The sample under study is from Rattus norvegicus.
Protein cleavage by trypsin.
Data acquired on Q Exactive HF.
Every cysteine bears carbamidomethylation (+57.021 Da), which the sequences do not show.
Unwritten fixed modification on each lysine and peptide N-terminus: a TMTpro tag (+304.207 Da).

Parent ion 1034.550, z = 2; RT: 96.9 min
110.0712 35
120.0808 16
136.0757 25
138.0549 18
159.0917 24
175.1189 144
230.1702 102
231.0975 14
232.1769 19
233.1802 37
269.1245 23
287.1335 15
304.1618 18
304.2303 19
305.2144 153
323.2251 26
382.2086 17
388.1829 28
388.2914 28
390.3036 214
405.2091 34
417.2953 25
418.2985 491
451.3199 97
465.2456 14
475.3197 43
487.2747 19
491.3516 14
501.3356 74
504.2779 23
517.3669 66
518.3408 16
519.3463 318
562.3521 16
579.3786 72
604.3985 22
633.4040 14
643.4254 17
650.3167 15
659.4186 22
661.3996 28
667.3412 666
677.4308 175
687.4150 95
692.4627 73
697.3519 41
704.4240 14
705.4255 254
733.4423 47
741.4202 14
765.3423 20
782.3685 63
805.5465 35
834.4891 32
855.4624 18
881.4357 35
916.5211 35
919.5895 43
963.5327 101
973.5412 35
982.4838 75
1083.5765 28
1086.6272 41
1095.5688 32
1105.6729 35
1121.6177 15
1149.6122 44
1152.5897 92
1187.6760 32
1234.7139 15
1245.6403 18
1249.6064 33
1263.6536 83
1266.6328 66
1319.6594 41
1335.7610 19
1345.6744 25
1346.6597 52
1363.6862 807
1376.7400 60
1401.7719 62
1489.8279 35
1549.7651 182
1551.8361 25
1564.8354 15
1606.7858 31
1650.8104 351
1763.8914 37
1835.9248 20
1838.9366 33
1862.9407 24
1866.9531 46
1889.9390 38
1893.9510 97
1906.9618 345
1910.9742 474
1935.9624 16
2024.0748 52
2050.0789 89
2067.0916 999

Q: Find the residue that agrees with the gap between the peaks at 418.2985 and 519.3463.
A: Between the peaks lies a gap of 101.0478, matching threonine (T), for which the residue mass is 101.0477.

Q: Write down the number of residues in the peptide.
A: A total of 15 residues.

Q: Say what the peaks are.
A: 175.12 is y1 +R; 304.16 is y2 +E; 405.21 is y3 +T; 504.28 is y4 +V; 667.34 is y5 +Y; 782.37 is y6 +D; 881.44 is y7 +V; 982.48 is y8 +T; 1095.57 is y9 +L; 1152.59 is y10 +G; 1266.63 is y11 +N; 1363.69 is y12 +P; 1549.77 is y13 +W; 1650.81 is y14 +T; 418.30 is b1 +I; 519.35 is b2 +T; 705.43 is b3 +W; 916.52 is b5 +PN; 973.54 is b6 +G; 1086.63 is b7 +L; 1187.68 is b8 +T; 1401.77 is b10 +VD; 1564.84 is b11 +Y; 287.13 is y2-NH3; 388.18 is y3-NH3; 650.32 is y5-NH3; 765.34 is y6-NH3; 1249.61 is y11-NH3; 1345.67 is y12-H2O; 1346.66 is y12-NH3; 501.34 is b2-H2O; 687.42 is b3-H2O; 390.30 is a1; 491.35 is a2; 677.43 is a3; 231.10 is int. TE; 269.12 is int. PNG; 382.21 is int. PNGL; 136.08 is Imm-Y; 159.09 is Imm-W; 305.21 is cleaved tag

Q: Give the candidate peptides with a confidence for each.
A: ITWPNGLTVDYVTER
Match probability: 90%

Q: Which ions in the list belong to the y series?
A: y1, y2, y3, y4, y5, y6, y7, y8, y9, y10, y11, y12, y13 and y14.

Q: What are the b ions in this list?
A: b1, b2, b3, b5, b6, b7, b8, b10 and b11.